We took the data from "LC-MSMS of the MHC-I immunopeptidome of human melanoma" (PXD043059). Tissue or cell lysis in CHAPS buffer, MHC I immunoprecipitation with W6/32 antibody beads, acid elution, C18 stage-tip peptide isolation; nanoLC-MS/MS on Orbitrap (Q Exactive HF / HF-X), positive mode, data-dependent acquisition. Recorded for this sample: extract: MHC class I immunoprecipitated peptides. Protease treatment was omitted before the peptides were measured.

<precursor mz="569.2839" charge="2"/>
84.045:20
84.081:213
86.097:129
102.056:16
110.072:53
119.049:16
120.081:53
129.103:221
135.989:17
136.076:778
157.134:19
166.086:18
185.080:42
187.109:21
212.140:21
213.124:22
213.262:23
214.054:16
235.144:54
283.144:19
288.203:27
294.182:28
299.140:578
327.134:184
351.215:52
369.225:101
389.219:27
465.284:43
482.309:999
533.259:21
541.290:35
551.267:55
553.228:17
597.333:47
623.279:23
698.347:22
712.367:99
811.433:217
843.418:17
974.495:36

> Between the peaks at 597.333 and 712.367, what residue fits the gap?
Taking the difference yields 115.034, in agreement with aspartate (D), residue mass 115.027.

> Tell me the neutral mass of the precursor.
1136.553 Da; that is (m/z − 1.00728) times 2.

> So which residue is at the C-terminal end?
Leucine or isoleucine, i.e. L/I.

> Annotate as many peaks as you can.
288.203 = y2 +RI | 482.309 = y4 +PP | 597.333 = y5 +D | 712.367 = y6 +D | 811.433 = y7 +V | 974.495 = y8 +Y | 327.134 = b2 +YY | 465.284 = y4-NH3 | 299.140 = a2 | 351.215 = int. PPR | 86.097 = immonium L/I | 136.076 = immonium Y

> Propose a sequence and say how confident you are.
YYVDDPPRI, probability 99%

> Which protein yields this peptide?
GTP cyclohydrolase 1 feedback regulatory protein (GCHFR, P30047), residues 47 to 55.

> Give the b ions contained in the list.
b2.

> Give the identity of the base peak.
m/z: 482.309 | Ion: y4 | Description: the last 4 residues (PPRI), charge 1+